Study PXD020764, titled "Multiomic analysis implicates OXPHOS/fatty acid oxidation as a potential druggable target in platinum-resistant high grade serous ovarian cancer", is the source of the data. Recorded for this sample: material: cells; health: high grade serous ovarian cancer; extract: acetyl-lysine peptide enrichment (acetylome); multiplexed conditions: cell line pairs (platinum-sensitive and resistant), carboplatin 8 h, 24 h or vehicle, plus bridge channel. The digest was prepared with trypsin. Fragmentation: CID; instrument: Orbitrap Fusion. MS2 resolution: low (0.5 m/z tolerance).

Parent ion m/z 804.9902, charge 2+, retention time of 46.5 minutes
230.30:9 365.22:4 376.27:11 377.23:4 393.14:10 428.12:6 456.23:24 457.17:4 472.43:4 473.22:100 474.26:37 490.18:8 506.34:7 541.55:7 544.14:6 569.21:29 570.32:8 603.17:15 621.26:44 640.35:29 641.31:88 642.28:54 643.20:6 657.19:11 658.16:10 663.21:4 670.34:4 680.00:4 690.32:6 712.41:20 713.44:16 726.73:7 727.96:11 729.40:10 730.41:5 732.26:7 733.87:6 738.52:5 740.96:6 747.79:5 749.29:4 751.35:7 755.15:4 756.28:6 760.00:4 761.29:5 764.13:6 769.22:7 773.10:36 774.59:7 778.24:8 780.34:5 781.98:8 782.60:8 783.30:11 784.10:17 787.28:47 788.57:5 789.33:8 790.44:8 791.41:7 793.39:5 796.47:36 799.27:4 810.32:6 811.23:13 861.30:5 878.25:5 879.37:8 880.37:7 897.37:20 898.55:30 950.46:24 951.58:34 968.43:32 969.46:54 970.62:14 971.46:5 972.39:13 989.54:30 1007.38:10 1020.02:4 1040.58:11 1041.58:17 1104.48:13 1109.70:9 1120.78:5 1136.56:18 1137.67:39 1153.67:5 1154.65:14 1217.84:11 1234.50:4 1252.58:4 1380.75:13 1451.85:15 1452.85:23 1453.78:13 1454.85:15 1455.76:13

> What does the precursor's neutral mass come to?
Take the m/z, subtract 1.00728, multiply what remains by 2, and you get 1607.966 Da.

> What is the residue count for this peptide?
The peptide is 11 residues long.

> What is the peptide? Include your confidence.
[TMT6plex]-PELAK[Acetyl]SAPAPK[TMT6plex] 0.99

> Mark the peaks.
376.27 (y1), 428.12 (a2), 456.23 (b2 or y2-NH3), 473.22 (y2), 474.26 (y2 isotope), 544.14 (y3), 569.21 (b3), 570.32 (b3 isotope), 640.35 (b4), 641.31 (y4), 712.41 (y5), 793.39 (b5-NH3), 810.32 (b5), 879.37 (b6-H2O), 897.37 (b6), 950.46 (b7-H2O), 968.43 (b7), 969.46 (y7), 970.62 (y7 isotope), 1040.58 (y8), 1136.56 (b9), 1153.67 (y9)

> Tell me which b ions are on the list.
b3, b4, b5, b6, b7 and b9.

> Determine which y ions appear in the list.
y1, y2, y3, y4, y5, y7, y8 and y9.

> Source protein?
Histone H2B type 1-L (H2BC13, Q99880), residues 2 to 12.

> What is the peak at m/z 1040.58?
m/z 1040.58 corresponds to y8, i.e. the last 8 residues (AKSAPAPK), charge 1+.